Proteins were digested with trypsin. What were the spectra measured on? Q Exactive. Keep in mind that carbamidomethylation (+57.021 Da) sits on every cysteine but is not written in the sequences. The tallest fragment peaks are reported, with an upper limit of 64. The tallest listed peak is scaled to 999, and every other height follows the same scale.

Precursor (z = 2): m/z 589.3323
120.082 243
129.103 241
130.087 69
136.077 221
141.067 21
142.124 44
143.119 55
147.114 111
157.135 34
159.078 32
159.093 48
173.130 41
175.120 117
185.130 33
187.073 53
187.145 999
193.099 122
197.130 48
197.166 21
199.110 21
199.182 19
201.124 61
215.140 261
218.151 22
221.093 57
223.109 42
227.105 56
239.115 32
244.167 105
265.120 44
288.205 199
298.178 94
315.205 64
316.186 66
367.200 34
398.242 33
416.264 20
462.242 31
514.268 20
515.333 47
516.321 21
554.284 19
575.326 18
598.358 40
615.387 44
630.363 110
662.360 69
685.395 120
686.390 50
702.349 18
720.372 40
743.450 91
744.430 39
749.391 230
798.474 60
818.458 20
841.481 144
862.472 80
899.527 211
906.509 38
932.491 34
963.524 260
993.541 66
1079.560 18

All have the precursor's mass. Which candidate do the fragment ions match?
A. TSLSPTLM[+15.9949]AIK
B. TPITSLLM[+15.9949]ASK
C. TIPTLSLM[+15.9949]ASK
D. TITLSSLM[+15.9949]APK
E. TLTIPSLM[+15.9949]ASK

Choice D, TITLSSLM[+15.9949]APK. Per candidate, the matched b and y ions number 1 for A, 2 for B, 3 for C, 11 for D and 6 for E.

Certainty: 0.99
Explained peaks:
129.103: y1-H2O
130.087: y1-NH3
147.114: y1
173.130: int. LS-CO
187.145: a2
197.130: b2-H2O
201.124: int. LS
215.140: b2
244.167: y2
298.178: b3-H2O
315.205: y3
316.186: b3
398.242: y4-CH4SO
462.242: y4
575.326: y5
598.358: y6-CH4SO
662.360: y6
685.395: y7-CH4SO
749.391: y7
798.474: y8-CH4SO
862.472: y8
899.527: y9-CH4SO
963.524: y9